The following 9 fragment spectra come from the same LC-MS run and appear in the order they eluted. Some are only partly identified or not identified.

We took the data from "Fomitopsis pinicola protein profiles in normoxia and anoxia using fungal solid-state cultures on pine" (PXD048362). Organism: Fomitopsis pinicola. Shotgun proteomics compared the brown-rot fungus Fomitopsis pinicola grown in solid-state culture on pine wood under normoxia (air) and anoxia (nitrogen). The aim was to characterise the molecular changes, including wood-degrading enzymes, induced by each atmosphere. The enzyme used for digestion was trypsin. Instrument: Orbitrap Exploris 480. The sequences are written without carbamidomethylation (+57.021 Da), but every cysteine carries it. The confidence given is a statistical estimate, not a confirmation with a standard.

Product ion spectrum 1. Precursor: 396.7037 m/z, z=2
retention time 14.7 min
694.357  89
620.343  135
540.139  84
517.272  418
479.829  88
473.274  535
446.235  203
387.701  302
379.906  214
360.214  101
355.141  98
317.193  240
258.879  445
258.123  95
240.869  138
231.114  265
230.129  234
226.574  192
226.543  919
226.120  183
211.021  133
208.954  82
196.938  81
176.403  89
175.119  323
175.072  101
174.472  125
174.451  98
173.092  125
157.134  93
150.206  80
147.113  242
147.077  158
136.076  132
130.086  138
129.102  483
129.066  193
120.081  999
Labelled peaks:
120.081 imm. F
517.272 y5
175.119 y1
387.701 precursor-H2O 2+
317.193 y3
446.235 y4
258.123 b2-H2O
Interpretation: QFAEAAR (0.75)
Measured neutral mass: 791.393 Da

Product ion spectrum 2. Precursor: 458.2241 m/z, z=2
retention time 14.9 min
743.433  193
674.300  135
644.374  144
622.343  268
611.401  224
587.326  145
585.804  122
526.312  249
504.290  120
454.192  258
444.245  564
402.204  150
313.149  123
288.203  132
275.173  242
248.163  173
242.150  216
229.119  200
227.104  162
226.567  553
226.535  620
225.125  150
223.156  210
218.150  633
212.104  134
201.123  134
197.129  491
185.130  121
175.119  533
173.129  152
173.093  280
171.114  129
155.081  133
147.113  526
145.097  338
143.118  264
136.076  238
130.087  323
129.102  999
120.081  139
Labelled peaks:
129.102 y1-H2O
218.150 y2
444.245 y4
147.113 y1
130.087 y1-NH3
454.192 b4-H2O
242.150 b2
225.125 b2-NH3
674.300 y6
201.123 y2-NH3
Interpretation: QLDDPEAK (0.80)
Measured neutral mass: 914.434 Da

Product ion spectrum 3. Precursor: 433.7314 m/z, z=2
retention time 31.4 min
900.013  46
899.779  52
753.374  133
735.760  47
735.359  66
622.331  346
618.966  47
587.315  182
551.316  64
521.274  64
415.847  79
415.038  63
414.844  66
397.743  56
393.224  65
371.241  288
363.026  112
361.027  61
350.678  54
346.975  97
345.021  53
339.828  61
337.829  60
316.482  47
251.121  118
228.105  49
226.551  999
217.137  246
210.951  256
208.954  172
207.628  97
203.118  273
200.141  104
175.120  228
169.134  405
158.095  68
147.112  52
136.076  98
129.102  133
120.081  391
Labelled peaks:
120.081 imm. F
622.331 y5
217.137 a2
175.120 y1
753.374 y6
158.095 y1-NH3
735.359 y6-H2O
393.224 y3
521.274 y4
Interpretation: LMTQFAR (0.90)
Matched intensity: 27%
Measured neutral mass: 865.448 Da

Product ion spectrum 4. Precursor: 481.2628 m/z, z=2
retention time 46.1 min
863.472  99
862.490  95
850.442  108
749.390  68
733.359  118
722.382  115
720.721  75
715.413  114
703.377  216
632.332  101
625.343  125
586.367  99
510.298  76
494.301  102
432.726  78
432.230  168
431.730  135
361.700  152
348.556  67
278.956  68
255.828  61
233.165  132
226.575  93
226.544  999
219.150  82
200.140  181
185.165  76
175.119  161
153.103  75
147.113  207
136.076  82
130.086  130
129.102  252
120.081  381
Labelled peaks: none
Interpretation: no peptide assigned
Measured neutral mass: 960.511 Da

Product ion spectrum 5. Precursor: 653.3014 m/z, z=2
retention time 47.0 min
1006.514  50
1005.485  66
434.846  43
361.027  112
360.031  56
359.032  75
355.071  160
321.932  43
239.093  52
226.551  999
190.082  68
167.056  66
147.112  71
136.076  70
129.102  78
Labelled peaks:
129.102 y1-H2O
147.112 y1
1005.485 y8
Interpretation: DGQWEVDTVEK (0.60)
Measured neutral mass: 1304.588 Da

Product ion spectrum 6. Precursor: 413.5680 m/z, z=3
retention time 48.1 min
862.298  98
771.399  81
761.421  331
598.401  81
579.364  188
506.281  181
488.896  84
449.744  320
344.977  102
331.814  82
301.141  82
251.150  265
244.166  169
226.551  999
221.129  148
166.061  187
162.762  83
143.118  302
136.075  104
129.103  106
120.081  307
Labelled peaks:
761.421 y6
449.744 y7 2+
120.081 imm. F
506.281 y8 2+
244.166 y2
129.103 y1-H2O
Interpretation: GGIIHFEIQPK (0.90)
Matched intensity: 33%
Measured neutral mass: 1237.682 Da

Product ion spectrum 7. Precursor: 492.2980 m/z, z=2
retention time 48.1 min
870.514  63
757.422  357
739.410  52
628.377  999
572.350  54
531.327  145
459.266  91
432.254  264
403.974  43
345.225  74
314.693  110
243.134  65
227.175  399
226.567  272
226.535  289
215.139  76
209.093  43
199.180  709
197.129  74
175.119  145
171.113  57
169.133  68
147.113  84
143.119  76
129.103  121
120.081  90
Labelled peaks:
628.377 y6
199.180 a2
227.175 b2
757.422 y7
432.254 y4
531.327 y5
175.119 y1
314.693 y6 2+
143.119 int. GI-CO
215.139 int. LE-CO
345.225 y3
197.129 int. PV
169.133 int. PV-CO
243.134 int. LE
870.514 y8
171.113 int. GI
739.410 y7-H2O
Interpretation: LLEPVSGIR (0.99)
Matched intensity: 77%
Measured neutral mass: 982.581 Da

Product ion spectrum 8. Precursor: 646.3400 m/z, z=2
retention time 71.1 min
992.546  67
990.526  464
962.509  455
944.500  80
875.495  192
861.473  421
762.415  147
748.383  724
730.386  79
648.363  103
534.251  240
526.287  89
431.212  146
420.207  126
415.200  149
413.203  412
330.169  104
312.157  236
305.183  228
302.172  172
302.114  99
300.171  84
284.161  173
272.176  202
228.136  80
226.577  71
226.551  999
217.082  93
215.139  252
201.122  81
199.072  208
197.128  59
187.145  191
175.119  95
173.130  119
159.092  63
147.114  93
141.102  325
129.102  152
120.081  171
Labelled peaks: none
Interpretation: no peptide assigned
Measured neutral mass: 1290.665 Da

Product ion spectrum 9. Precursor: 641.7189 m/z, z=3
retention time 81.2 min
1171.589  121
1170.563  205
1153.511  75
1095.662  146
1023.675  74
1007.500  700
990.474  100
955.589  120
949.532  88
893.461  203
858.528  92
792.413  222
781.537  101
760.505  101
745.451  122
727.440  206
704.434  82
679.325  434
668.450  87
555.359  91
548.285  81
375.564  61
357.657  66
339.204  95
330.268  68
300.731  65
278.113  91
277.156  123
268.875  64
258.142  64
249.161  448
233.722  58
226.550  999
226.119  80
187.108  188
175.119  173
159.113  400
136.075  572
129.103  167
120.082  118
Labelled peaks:
727.440 y7
129.103 y1-H2O
955.589 b10
858.528 b9
555.359 y5-H2O
704.434 b7
258.142 y2-H2O
Interpretation: LHLVALGPGPGALPGLALEK (0.45)
Measured neutral mass: 1922.135 Da
Another precursor seems to contribute: IYNTLMELMR (2+), giving y1 175.119, b2 277.156, y4 548.285, y5 679.325, y6 792.413, y7 893.461, y8 1007.500, y9 1170.563